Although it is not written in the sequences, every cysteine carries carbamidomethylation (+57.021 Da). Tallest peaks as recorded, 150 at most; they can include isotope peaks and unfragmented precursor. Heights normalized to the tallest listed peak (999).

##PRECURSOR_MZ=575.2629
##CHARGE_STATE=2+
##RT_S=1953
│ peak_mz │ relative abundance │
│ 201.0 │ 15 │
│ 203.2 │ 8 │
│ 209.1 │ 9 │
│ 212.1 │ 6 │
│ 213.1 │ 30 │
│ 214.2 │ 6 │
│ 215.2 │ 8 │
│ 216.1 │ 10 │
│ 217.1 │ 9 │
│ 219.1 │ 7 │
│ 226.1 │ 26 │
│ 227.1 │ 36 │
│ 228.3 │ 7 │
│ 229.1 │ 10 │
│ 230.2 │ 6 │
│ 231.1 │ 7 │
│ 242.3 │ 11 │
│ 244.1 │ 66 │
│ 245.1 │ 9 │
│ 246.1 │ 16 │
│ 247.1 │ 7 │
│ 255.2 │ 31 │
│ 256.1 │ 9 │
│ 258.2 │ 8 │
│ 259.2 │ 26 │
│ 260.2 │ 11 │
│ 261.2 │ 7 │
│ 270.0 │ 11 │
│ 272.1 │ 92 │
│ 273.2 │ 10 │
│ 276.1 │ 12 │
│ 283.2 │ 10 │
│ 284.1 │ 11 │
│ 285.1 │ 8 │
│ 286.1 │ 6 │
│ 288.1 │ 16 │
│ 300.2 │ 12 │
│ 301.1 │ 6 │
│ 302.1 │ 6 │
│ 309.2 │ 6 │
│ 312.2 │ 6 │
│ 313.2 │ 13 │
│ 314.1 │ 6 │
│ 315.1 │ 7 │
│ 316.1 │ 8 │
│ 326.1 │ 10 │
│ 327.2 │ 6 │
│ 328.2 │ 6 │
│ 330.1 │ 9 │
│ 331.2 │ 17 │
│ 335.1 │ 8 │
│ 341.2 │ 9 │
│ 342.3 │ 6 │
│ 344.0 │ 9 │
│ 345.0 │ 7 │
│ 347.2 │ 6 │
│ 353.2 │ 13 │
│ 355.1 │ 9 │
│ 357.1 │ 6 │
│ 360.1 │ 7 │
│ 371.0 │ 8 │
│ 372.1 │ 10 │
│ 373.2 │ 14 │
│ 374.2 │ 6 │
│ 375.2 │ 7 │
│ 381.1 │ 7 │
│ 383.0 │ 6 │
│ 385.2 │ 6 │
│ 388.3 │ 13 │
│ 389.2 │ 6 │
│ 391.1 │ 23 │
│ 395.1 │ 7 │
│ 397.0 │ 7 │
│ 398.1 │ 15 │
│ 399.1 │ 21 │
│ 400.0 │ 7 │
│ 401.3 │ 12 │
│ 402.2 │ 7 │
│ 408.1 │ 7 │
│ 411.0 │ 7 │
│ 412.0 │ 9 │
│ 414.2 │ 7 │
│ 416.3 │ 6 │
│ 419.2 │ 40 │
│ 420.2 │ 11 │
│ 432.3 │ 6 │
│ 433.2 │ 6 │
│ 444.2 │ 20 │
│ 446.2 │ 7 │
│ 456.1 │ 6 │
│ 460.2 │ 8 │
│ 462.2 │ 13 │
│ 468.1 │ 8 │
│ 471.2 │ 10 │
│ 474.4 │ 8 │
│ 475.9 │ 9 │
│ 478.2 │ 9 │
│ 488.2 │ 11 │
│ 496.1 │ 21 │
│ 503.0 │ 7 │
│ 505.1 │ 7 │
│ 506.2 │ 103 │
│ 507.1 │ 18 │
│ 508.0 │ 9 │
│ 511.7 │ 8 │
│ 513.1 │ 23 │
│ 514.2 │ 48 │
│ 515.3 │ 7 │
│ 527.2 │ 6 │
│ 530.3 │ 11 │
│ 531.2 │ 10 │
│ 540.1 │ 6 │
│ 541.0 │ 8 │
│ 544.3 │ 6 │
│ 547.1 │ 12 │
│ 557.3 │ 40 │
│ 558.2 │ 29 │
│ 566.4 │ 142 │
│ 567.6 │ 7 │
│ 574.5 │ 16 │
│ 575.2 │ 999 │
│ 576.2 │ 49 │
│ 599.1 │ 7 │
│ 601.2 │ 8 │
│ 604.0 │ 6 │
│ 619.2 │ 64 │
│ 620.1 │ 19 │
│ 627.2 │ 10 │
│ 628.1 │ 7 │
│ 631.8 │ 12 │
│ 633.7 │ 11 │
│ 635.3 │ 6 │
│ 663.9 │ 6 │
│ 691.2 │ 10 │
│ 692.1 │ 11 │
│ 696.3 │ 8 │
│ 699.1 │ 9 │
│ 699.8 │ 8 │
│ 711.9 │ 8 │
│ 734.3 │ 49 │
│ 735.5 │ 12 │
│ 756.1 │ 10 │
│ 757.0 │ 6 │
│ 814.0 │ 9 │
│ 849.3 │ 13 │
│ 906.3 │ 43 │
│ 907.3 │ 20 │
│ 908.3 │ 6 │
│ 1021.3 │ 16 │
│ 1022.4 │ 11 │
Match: QDGDDLSFPR
ID confidence: 0.99
Other contenders: nothing close
Modifications: none; Molecular formula: C48H72N14O19; Calculated monoisotopic mass: 1148.5098 Da; Mass error: +1.2 ppm; Matched intensity: 29%; Protein: Putative glycosyltransferase EpsE (epsE, P71054); Protein positions: 93-102; Residues the ladder does not order: P9-R10
Fragment matches:
m/z 216.1: a2
m/z 226.1: b2-H2O
m/z 227.1: b2-NH3
m/z 244.1: b2
m/z 255.2: y2-NH3
m/z 272.1: y2
m/z 283.2: b3-H2O
m/z 284.1: b3-NH3
m/z 398.1: b4-H2O
m/z 399.1: b4-NH3
m/z 400.0: b4-NH3 iso1
m/z 401.3: y3-H2O
m/z 419.2: y3
m/z 420.2: y3 iso1
m/z 506.2: y4
m/z 507.1: y4 iso1
m/z 513.1: b5-H2O
m/z 566.4: precursor-H2O++
m/z 619.2: y5
m/z 620.1: y5 iso1
m/z 734.3: y6
m/z 849.3: y7
m/z 906.3: y8
m/z 907.3: y8 iso1
m/z 1021.3: y9
m/z 1022.4: y9 iso1

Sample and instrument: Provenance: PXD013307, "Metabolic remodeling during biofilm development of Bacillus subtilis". This one is from Bacillus subtilis subsp. subtilis NCIB 3610 = ATCC 6051 = DSM 10. Protease: trypsin. Peptides were fragmented with HCD. Fragment tolerance: 0.5 m/z.